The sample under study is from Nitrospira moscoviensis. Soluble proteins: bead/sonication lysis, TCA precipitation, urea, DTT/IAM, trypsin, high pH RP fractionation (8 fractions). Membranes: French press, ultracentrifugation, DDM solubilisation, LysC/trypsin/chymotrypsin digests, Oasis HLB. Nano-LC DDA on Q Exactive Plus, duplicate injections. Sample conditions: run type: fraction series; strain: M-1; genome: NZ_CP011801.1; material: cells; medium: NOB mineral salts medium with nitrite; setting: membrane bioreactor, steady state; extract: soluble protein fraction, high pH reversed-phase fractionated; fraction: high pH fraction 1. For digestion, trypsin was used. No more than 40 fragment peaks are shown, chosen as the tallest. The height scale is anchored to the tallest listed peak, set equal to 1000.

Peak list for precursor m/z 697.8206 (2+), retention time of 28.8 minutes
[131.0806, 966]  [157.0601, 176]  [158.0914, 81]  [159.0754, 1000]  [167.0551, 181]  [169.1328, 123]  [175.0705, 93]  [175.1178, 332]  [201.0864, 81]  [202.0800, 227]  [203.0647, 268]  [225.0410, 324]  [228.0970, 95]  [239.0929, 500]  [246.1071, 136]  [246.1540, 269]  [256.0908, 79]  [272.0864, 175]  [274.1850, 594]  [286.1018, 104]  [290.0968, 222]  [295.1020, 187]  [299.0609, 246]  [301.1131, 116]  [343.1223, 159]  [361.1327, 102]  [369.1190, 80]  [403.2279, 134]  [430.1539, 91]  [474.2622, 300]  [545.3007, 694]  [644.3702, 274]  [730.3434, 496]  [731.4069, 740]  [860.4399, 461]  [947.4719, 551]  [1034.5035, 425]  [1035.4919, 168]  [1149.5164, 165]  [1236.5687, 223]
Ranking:
1) SASDSSESVAAEVR | firm
Chemical formula: C54H91N17O26; Cleavages seen: 12 of 13; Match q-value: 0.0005; Neutral mass: 1393.627 Da; Stretches of unproven order: S1-A2
Marked peaks: a_2+ = 131.08; internal-SS-H2O = 157.06; y_1-NH3+ = 158.09; b_2+ = 159.08; internal-SS = 175.07; y_1+ = 175.12; internal-AE = 201.09; internal-SD = 203.06; b_3-H2O+ = 228.10; b_3+ = 246.11; internal-SDS-H2O = 272.09; y_2+ = 274.19; internal-SDS = 290.10; b_4-H2O+ = 343.12; b_4+ = 361.13; y_3+ = 403.23; b_5-H2O+ = 430.15; y_4+ = 474.26; y_5+ = 545.30; y_6+ = 644.37; y_7+ = 731.41; y_8+ = 860.44; y_9+ = 947.47; y_10+ = 1034.50; y_12+ = 1236.57